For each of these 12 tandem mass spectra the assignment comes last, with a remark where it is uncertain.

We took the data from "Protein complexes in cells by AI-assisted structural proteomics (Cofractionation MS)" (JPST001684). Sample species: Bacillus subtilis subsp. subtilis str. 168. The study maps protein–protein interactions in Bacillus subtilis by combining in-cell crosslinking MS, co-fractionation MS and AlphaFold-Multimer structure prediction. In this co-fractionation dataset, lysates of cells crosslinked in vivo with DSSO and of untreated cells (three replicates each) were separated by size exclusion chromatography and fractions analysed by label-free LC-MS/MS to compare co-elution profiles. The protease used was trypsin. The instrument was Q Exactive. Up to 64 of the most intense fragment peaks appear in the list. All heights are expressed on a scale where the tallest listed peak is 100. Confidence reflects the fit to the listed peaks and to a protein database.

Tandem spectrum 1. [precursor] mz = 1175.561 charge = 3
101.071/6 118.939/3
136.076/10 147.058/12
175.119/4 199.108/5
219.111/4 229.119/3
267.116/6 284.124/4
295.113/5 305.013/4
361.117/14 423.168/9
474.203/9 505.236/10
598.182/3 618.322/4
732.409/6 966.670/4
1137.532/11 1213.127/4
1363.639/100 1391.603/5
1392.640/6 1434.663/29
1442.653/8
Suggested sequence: YMQPASDREDVVLC[+71.0371]ADLIAPEGYGEIIGGSER
Confidence: 90%
Peak annotations: 175.119 y1, 505.236 y5, 618.322 y6, 1137.532 y11, 1363.639 y13, 1434.663 y14, 295.113 b2, 423.168 b3, 1391.603 b12, 267.116 a2, 229.119 int(DL), 284.124 int(PEG), 361.117 int(C[+71.0371]AD), 474.203 int(LC[+71.0371]AD), 101.071 imm Q, 136.076 imm Y

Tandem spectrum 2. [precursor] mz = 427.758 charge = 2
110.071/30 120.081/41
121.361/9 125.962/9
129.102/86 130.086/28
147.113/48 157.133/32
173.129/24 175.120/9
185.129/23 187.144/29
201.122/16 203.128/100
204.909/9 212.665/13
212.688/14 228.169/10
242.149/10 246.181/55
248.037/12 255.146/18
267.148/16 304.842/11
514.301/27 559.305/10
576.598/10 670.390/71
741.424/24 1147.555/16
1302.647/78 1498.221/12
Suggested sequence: no peptide assigned

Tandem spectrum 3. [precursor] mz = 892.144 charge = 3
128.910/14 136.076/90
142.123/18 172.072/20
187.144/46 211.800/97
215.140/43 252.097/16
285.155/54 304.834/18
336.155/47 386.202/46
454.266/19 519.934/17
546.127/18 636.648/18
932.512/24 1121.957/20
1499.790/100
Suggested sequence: LTNGIEVTAYIPGIGHNLQEHSVVL
Confidence: 60%
Peak annotations: 215.140 b2, 386.202 b4, 1499.790 b15, 932.512 b18++, 187.144 a2, 172.072 int(NG), 285.155 int(NGI), 336.155 int(TAY), 136.076 imm Y

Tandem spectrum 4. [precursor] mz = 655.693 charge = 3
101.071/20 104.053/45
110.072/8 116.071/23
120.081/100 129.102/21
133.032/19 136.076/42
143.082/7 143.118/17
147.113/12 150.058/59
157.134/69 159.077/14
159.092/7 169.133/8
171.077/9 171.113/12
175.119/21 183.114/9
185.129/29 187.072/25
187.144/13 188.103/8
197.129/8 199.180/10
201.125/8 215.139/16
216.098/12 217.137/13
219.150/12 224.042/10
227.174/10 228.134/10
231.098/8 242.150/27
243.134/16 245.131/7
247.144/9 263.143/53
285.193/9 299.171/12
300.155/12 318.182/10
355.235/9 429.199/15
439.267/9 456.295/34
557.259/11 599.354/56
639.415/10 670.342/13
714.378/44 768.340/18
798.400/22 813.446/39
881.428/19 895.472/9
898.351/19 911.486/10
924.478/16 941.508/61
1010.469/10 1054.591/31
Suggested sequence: ALEDAGIQIIQVDE[Methyl]PALR
Confidence: 90%
Peak annotations: 175.119 y1, 456.295 y4, 599.354 y5, 714.378 y6, 813.446 y7, 941.508 y8, 1054.591 y9, 185.129 b2, 429.199 b4, 557.259 b6, 670.342 b7, 798.400 b8, 911.486 b9, 439.267 y4-NH3, 924.478 y8-NH3, 157.134 a2, 242.150 int(AGI), 299.171 int(GIQ), 355.235 int(IQI), 101.071 imm Q

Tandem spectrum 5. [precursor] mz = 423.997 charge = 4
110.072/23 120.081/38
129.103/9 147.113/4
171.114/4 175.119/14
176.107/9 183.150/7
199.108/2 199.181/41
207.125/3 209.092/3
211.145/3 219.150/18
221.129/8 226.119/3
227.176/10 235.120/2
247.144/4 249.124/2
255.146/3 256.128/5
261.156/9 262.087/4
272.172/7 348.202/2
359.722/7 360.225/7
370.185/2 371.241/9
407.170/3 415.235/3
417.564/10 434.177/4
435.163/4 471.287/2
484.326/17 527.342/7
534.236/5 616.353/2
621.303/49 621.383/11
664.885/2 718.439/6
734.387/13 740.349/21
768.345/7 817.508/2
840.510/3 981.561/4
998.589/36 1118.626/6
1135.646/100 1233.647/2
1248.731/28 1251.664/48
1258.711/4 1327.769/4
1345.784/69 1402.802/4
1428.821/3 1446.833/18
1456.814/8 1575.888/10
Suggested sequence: VFTPLHGTANKPVRR
Confidence: 99%
Peak annotations: 175.119 y1, 527.342 y4, 219.150 y5+++, 840.510 y7, 471.287 y8++, 998.589 y9, 1135.646 y10, 1248.731 y11, 1345.784 y12, 1446.833 y13, 247.144 b2, 348.202 b6++, 981.561 y9-NH3, 1118.626 y10-NH3, 616.353 y11-NH3++, 1327.769 y12-H2O, 664.885 y12-NH3++, 1428.821 y13-H2O, 1575.888 y14-H2O, 171.114 int(TP-CO), 183.150 int(PL-CO), 199.108 int(TP), 211.145 int(PL), 221.129 int(FT-CO), 249.124 int(FT), 110.072 imm H, 120.081 imm F

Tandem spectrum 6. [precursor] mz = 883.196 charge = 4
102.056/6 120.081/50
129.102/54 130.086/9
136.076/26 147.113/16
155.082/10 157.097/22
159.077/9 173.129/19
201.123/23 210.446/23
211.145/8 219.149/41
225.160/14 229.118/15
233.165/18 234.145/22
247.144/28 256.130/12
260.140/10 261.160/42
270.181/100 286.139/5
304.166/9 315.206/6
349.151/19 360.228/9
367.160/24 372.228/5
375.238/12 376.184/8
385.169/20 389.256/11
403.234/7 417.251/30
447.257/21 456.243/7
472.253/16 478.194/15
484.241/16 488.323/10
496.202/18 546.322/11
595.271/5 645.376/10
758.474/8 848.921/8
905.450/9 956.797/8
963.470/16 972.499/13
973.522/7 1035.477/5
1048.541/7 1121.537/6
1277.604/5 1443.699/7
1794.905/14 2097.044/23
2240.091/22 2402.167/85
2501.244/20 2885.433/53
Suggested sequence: GVIFVEPGTEVYE[Methyl]GMIVGEHNRDNDLVVNVSK
Confidence: 20%
Not ruled out: GVIFVEPGTE[Methyl]VYEGMIVGEHNRDNDLVVNVSK (confidence 10%); GVIFVE[Methyl]PGTEVYEGMIVGEHNRDNDLVVNVSK (confidence 5%)
Peak annotations (first sequence): 147.113 y1, 234.145 y2, 447.257 y4, 546.322 y5, 758.474 y7, 1794.905 y16, 1048.541 y19++, 2402.167 y21, 2501.244 y22, 157.097 b2, 270.181 b3, 417.251 b4, 130.086 y1-NH3, 315.206 y3-H2O, 129.102 a2, 389.256 a4, 155.082 int(PG), 159.077 int(GT), 201.123 int(VE-CO), 219.149 int(FV-CO), 229.118 int(VE), 233.165 int(IF-CO), 247.144 int(FV), 256.130 int(PGT), 261.160 int(IF), 286.139 int(VGE), 360.228 int(VIF), 376.184 int(FVE), 385.169 int(EPGT), 484.241 int(PGTEV), 102.056 imm E, 120.081 imm F, 136.076 imm Y

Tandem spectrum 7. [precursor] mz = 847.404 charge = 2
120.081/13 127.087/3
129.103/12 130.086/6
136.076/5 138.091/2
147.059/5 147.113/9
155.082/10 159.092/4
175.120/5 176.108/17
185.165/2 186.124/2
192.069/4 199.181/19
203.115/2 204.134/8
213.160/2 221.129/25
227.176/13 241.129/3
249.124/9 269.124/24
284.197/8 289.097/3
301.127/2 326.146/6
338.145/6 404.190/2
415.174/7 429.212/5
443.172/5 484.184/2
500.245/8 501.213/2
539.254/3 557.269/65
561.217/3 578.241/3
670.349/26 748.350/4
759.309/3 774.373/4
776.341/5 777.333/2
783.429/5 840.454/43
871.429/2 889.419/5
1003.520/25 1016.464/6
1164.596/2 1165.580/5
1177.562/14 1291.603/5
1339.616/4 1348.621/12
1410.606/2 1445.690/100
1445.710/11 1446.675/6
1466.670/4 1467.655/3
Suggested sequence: FTPGNC[+71.0371]YGLIGAN[-17.0265]GAGK
Confidence: 40%
Peak annotations: 147.113 y1, 204.134 y2, 429.212 y5, 500.245 y6, 557.269 y7, 670.349 y8, 783.429 y9, 840.454 y10, 1003.520 y11, 1177.562 y12, 1291.603 y13, 1348.621 y14, 1445.690 y15, 249.124 b2, 129.103 y1-H2O, 130.086 y1-NH3, 186.124 y2-H2O, 221.129 a2, 127.087 int(PG-CO), 155.082 int(PG), 199.181 int(LI-CO), 227.176 int(LI), 269.124 int(PGN), 284.197 int(GLI), 289.097 int(NC[+71.0371]), 443.172 int(PGNC[+71.0371]), 120.081 imm F, 136.076 imm Y

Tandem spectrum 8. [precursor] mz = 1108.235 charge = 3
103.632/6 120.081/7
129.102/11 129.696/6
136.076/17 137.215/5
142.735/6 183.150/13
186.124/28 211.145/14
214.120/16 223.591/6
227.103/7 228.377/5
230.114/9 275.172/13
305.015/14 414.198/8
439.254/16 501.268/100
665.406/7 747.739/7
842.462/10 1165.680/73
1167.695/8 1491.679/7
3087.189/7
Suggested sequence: QTGKTSVAIDAILN[+0.9840]QKDQDMIC[+71.0371]VYVAIGQK
Confidence: 25%
Not ruled out: QTGKTSVAIDAILNQKDQ[+0.9840]DMIC[+71.0371]VYVAIGQK (confidence 5%); QTGKTSVAIDAILNQ[+0.9840]KDQDMIC[+71.0371]VYVAIGQK (confidence 5%)
Peak annotations (first sequence): 275.172 y2, 439.254 y8++, 230.114 b2, 501.268 b10++, 129.102 y1-H2O, 136.076 imm Y

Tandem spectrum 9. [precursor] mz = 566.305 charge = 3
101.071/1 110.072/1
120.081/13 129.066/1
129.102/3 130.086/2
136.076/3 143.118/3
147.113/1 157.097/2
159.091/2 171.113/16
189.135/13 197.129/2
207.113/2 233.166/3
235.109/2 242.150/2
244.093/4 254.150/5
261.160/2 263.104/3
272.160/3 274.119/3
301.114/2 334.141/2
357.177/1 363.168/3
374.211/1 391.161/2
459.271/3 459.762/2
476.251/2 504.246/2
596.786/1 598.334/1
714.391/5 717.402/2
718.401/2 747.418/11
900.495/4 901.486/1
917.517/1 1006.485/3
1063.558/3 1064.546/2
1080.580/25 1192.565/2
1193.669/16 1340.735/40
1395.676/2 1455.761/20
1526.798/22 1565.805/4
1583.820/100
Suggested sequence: IGADFLYSVGTLRDR[Methyl]
Confidence: 50%
Not ruled out: IGADFLYSVGTLR[Methyl]DR (confidence 20%); IGADFLYSVGTLRD[Methyl]R (confidence 15%)
Peak annotations (first sequence): 189.135 y1, 917.517 y8, 1080.580 y9, 1193.669 y10, 1340.735 y11, 1455.761 y12, 1526.798 y13, 1583.820 y14, 171.113 b2, 242.150 b3, 357.177 b4, 504.246 b5, 714.391 y6-NH3, 900.495 y8-NH3, 1063.558 y9-NH3, 1565.805 y14-H2O, 143.118 a2, 476.251 a5, 101.071 int(GA-CO), 129.066 int(GA), 129.102 int(VG-CO), 157.097 int(VG), 233.166 int(FL-CO), 235.109 int(DF-CO), 244.093 int(GAD), 254.150 int(GTL-H2O), 261.160 int(FL), 263.104 int(DF), 272.160 int(GTL), 334.141 int(ADF), 391.161 int(GADF), 120.081 imm F, 136.076 imm Y

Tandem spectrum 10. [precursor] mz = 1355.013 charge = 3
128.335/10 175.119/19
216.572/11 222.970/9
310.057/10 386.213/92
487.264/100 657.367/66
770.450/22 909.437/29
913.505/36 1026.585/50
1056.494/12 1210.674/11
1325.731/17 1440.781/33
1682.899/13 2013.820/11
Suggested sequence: EYAEGIFVFPNDAETGSDALAALQLDDAILE[Methyl]LGLTPNR
Confidence: 40%
Peak annotations: 175.119 y1, 386.213 y3, 487.264 y4, 657.367 y6, 770.450 y7, 913.505 y8, 1026.585 y9, 1325.731 y12, 1440.781 y13, 909.437 b8, 1056.494 b9

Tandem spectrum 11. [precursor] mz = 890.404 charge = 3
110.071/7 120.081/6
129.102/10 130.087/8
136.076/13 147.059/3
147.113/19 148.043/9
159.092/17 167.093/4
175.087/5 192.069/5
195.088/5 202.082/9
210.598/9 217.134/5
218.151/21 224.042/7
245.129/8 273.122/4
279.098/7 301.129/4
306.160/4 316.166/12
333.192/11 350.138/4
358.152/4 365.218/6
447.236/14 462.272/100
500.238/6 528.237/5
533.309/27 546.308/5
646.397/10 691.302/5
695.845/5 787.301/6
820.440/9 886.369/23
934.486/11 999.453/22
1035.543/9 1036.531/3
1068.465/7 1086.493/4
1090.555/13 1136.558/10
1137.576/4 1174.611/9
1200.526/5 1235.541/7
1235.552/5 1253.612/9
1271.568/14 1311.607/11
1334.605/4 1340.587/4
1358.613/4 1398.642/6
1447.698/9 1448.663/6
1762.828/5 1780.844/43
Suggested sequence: YDAANHDVISNASC[+71.0371]TTN[+0.9840]C[+71.0371]LAPFAK
Confidence: 35%
Peak annotations: 147.113 y1, 218.151 y2, 365.218 y3, 462.272 y4, 533.309 y5, 646.397 y6, 820.440 y7, 1137.576 y10, 1311.607 y11, 1398.642 y12, 279.098 b2, 350.138 b3, 787.301 b7, 886.369 b8, 999.453 b9, 1086.493 b10, 1200.526 b11, 1271.568 b12, 1358.613 b13, 129.102 y1-H2O, 130.087 y1-NH3, 1068.465 b10-H2O, 1340.587 b13-H2O, 202.082 int(SN), 217.134 int(PF-CO), 245.129 int(PF), 273.122 int(SNA), 316.166 int(APF), 110.071 imm H, 120.081 imm F, 136.076 imm Y

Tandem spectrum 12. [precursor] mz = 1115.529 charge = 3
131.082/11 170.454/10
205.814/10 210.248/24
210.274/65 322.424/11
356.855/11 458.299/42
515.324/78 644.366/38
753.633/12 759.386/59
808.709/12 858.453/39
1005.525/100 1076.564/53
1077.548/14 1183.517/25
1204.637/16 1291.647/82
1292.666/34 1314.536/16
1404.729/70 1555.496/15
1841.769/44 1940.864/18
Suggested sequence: SAIANAEHN[Ammonia-loss]YEMDANNLVISQAFVDEGPTLK
Confidence: 20%
Not ruled out: SAIAN[Ammonia-loss]AEHNYEMDANNLVISQAFVDEGPTLK (confidence 15%)
Peak annotations (first sequence): 458.299 y4, 515.324 y5, 644.366 y6, 759.386 y7, 858.453 y8, 1005.525 y9, 1076.564 y10, 1204.637 y11, 1291.647 y12, 1404.729 y13, 1183.517 b11, 1314.536 b12, 1841.769 b17, 1940.864 b18, 131.082 a2